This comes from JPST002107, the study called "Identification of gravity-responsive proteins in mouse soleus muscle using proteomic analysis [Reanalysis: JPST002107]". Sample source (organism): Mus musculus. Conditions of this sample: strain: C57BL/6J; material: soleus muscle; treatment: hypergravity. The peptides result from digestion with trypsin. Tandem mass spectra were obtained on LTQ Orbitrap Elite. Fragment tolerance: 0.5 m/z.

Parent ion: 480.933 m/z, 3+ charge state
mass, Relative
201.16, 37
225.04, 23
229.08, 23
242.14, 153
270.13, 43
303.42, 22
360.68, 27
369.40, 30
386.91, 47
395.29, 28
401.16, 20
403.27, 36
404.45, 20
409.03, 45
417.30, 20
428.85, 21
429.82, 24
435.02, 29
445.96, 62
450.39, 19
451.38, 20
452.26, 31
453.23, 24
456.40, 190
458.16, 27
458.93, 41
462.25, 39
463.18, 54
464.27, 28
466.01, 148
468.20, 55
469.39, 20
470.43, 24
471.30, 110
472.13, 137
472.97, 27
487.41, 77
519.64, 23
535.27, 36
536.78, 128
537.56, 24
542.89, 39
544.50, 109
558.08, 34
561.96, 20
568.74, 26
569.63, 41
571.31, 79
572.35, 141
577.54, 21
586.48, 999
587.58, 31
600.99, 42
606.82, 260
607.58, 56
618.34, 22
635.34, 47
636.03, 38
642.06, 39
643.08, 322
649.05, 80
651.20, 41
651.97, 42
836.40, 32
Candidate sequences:
1. (cam)-VLVVHDGFEGLAK - 80%
2. something unlisted - 20%
Measured neutral mass: 1439.777 Da
Peak labels:
242.14,a_2
270.13,b_2
369.40,b_3
468.20,b_4
469.39,b_4 isotope
487.41,y_9 2+
536.78,y_10 2+
586.48,y_11 2+
643.08,y_12 2+
836.40,y_8